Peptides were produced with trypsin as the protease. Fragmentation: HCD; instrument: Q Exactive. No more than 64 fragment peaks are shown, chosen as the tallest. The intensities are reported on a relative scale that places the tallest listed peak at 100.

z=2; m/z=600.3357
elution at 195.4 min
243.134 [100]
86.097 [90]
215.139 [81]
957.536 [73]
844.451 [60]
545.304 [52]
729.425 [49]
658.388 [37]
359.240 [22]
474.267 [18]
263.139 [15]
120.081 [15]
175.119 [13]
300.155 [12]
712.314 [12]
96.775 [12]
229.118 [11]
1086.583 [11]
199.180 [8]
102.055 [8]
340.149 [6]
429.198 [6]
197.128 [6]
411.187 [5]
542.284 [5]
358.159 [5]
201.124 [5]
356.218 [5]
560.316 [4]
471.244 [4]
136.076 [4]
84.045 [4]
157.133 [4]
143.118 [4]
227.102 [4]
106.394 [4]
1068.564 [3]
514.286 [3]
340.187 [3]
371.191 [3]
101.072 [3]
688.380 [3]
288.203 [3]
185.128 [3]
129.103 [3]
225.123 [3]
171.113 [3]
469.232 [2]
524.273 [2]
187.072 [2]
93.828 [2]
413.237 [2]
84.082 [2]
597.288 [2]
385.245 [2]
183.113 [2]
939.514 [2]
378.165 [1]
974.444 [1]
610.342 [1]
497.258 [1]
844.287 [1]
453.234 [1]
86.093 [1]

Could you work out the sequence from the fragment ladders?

Precursor neutral mass is 1198.657 Da (m/z 600.3357, charge state 2+).

The y ions, taken from the C-terminus, build up from water plus a proton (19.018):
y1 175.119: +156.101 = R
y2 288.203: +113.084 = L/I
y3 359.240: +71.037 = A
y4 474.267: +115.027 = D
y5 545.304: +71.037 = A
y6 658.388: +113.084 = L/I
y7 729.425: +71.037 = A
y8 844.451: +115.026 = D
y9 957.536: +113.085 = L/I
y10 1086.583: +129.047 = E
End of the y ladder to MH+: 113.08 = L/I

The b ions, taken from the N-terminus, build up from a proton (1.007):
b2 243.134: +242.127 = a gap that could be E + L/I, or K + N
b3 356.218: +113.084 = L/I
b4 471.244: +115.026 = D
b5 542.284: +71.040 = A

Result: LELDALADALR, 1198.656 Da (calculated). These steps cannot tell L from I.

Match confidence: 99%
Annotation: y1 = 175.119, y2 = 288.203, y3 = 359.240, y4 = 474.267, y5 = 545.304, y6 = 658.388, y7 = 729.425, y8 = 844.451, y9 = 957.536, y10 = 1086.583, b2 = 243.134, b3 = 356.218, b4 = 471.244, b5 = 542.284, y10-H2O = 1068.564, b2-H2O = 225.123, b4-H2O = 453.234, b5-H2O = 524.273, a2 = 215.139, a5 = 514.286, int AL-CO = 157.133, int AL = 185.128, int DA = 187.072, int LD-CO = 201.124, int LD = 229.118, int LDA = 300.155, int ELD-H2O = 340.149, int ELD = 358.159, int DALA = 371.191, int LDAL = 413.237, int ELDA = 429.198, Imm-E-H2O = 84.045, Imm-L/I = 86.097, Imm-E = 102.055